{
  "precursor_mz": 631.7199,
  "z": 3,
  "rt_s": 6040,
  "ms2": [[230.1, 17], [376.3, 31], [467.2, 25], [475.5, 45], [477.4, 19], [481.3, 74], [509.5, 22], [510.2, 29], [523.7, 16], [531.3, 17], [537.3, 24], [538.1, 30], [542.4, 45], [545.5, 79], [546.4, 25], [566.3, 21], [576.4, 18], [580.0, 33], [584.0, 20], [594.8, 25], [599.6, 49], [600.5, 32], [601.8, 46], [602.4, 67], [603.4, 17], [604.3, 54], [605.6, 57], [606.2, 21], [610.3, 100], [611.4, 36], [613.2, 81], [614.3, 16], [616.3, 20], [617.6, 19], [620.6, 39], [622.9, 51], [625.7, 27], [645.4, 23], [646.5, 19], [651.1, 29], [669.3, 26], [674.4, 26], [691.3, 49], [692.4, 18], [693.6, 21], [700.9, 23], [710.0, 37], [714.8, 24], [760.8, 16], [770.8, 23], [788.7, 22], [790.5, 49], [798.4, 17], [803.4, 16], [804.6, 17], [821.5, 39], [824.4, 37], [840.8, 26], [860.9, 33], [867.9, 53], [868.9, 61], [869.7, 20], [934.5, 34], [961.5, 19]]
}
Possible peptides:
1. [+229.1629]-K[+229.1629]AC[+57.0215]LSALSEVK[+229.1629], probability 99%
Mods: a TMT 6/10/11-plex tag on the N-terminus, a TMT 6/10/11-plex tag on K1, carbamidomethylation on C3 and a TMT 6/10/11-plex tag on K11; Theoretical neutral mass: 1892.1374 Da; Explained intensity: 25%; Backbone bonds with an ion: 6 of 10; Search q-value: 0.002; Species: Homo sapiens; Precursor neutral mass: 1892.138 Da
Marked peaks: 376.3 (y1 +K[+229.1629]), 475.5 (y2 +V), 604.3 (y3 +E), 691.3 (y4 +S), 804.6 (y5 +L), 510.2 (b5^2), 545.5 (b6^2 +A), 601.8 (b7^2 +L), 710.0 (b9^2 +SE), 674.4 (y4-NH3), 700.9 (b9-H2O^2), 790.5 (a3), 625.7 (precursor-H2O^3), 692.4 (y4 isotope)

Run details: Sample origin: Homo sapiens. Proteins were cut into peptides with trypsin. Measured on Orbitrap Fusion (CID). Fragments were measured at unit resolution, so match them within 0.5 m/z.